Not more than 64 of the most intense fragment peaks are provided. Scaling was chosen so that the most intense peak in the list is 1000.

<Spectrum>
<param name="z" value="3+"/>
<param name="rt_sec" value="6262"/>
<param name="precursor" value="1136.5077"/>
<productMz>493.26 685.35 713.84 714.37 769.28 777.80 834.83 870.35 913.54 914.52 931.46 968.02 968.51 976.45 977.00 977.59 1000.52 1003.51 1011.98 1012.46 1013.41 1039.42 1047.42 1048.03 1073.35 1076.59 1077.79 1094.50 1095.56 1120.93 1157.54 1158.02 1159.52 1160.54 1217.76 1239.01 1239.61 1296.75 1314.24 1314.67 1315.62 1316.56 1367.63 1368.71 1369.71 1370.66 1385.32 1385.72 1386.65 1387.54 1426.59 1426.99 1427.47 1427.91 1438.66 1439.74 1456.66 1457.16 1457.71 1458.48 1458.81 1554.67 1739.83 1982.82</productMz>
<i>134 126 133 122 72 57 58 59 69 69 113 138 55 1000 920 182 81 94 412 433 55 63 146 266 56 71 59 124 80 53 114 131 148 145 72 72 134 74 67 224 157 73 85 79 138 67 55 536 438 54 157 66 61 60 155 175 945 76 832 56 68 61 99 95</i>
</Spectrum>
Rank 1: ATPGLYNDVYGYAAPDANGAGPIC[Carbamidomethyl]ETYIEGC[Carbamidomethyl]K
Match probability: 90%
Calculated mass: 3406.5122 Da; Error: -3.2 ppm; Share of listed intensity explained: 56%; Bonds covered: 11 of 31; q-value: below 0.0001; Source protein: Solute carrier family 5 member 8 (AB1Y20_003978, A0AB34J891); Residues: 129-160; Protein's organism: Prymnesium parvum; Residues whose order the peaks leave open: A1-V9, G11-Y12, P15-N18, G19-A20, P22-I23, C24-T26, Y27-I28, E29-K32
Assigned peaks:
493.26  y4
769.28  y6
1159.52  y9
1369.71  y11
685.35  y11²⁺
1426.59  y12
713.84  y12²⁺
1554.67  y14
976.45  y18²⁺
1011.98  y19²⁺
1047.42  y20²⁺
1157.54  y22²⁺
1239.01  y23²⁺
931.46  b9
1094.50  b10
1314.67  b12
1385.72  b13
1456.66  b14
913.54  b9-H2O
1076.59  b10-H2O
1296.75  b12-H2O
1367.63  b13-H2O
1438.66  b14-H2O
1439.74  b14-NH3
1739.83  y16 or b17
1077.79  b10-H2O iso1
1095.56  b10 iso1
1315.62  b12 iso1
1370.66  y11 iso1
1386.65  b13 iso1

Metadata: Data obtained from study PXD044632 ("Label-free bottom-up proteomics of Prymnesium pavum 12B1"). Organism: Prymnesium parvum. Sample details: strain: 12B1; material: lyophilized cell pellet; extract: tryptic peptides (urea/SDS lysate). Enzyme used for proteolysis: trypsin. Recorded with CID fragmentation (instrument: Orbitrap Fusion). Fragment tolerance: 0.5 m/z.